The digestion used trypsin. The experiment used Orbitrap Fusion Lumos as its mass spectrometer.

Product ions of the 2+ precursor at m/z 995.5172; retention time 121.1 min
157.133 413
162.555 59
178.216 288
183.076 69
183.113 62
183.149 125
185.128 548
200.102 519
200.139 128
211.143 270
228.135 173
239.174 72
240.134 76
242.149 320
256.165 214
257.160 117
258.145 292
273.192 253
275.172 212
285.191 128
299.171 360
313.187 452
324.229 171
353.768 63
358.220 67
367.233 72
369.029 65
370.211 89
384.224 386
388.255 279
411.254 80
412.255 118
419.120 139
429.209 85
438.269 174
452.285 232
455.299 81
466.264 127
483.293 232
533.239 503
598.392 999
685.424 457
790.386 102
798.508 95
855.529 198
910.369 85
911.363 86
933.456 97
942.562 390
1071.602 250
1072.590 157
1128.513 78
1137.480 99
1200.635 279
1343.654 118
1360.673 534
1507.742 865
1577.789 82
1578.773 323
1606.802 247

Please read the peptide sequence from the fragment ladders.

Precursor m/z = 995.5172, charge = 2+, neutral mass = 1989.020 Da.

For the y series, read from the C-terminus and start from water plus a proton (19.018):
y2 275.172: +256.154 = a gap that could be K + Q
y3 388.255: +113.083 = L/I
y5 598.392: +210.137 = a gap that could be L/I + P
y6 685.424: +87.032 = S
y7 798.508: +113.084 = L/I
y8 855.529: +57.021 = G
y9 942.562: +87.033 = S
y10 1071.602: +129.040 = E
y11 1200.635: +129.033 = E
y12 1360.673: +160.038 = C(+57.02)
y13 1507.742: +147.069 = F
y14 1606.802: +99.060 = V
Whole peptide (MH+) minus the last y ion: 383.23 = a stretch of undetermined residues

The b-ion series, read from the N-terminus, with a start of 1.007 (one proton):
b2 185.128: +184.121 = a gap that could be A + L/I
b3 256.165: +71.037 = A
b4 384.224: +128.059 = Q
b5 483.293: +99.069 = V
b7 790.386: +307.093 = a gap that could be C(+57.02) + F

Partial sequence: [184.121 Da]AQVFC(+57.02)EESGLS[210.137 Da]L[256.154 Da]. Any L could be I.

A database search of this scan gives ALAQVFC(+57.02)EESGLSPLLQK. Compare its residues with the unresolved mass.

184.121 = AL (calculated 184.121)
210.137 = PL (calculated 210.137)
256.154 = QK (calculated 256.154)
Whole peptide: calculated 1989.024 Da, measured 1989.020.

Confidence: 99%
Explained peaks:
y2 +QK: 275.172
y3 +L: 388.255
y5 +PL: 598.392
y6 +S: 685.424
y7 +L: 798.508
y8 +G: 855.529
y9 +S: 942.562
y10 +E: 1071.602
y11 +E: 1200.635
y12 +C(+57.02): 1360.673
y13 +F: 1507.742
y14 +V: 1606.802
b2 +AL: 185.128
b3 +A: 256.165
b4 +Q: 384.224
b5 +V: 483.293
b7 +FC(+57.02): 790.386
y2-18: 257.160
y2-17: 258.145
y12-17: 1343.654
b5-17: 466.264
a2: 157.133
a5: 455.299
int. PL-28: 183.149
int. AQ: 200.102
int. QV-28: 200.139
int. PL: 211.143
int. QV: 228.135
int. LQ: 242.149
int. AQV: 299.171
int. LAQ: 313.187
int. PLL: 324.229
int. LAQV: 412.255
int. C(+57.02)EE: 419.120
int. PLLQ: 452.285